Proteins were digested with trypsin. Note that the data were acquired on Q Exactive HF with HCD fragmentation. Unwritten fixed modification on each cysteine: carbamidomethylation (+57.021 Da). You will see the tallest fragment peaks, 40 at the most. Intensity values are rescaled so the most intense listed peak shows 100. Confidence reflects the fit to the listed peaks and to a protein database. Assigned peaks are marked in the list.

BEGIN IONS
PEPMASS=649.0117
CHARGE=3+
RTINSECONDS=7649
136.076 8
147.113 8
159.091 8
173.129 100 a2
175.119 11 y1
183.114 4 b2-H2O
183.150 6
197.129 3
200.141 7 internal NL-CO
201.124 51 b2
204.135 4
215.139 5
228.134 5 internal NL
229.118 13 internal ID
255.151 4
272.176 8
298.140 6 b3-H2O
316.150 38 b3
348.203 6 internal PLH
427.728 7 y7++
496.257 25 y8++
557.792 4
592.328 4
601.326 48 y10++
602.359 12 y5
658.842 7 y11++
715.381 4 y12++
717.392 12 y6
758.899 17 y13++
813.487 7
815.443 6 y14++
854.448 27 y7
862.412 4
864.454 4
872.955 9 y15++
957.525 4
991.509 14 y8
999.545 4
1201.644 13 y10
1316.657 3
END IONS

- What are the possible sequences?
  1) SIDISLDPLHHDNLSIR 0.99

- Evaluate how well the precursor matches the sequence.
  Error +3.5 ppm vs. calculated m/z 649.0094.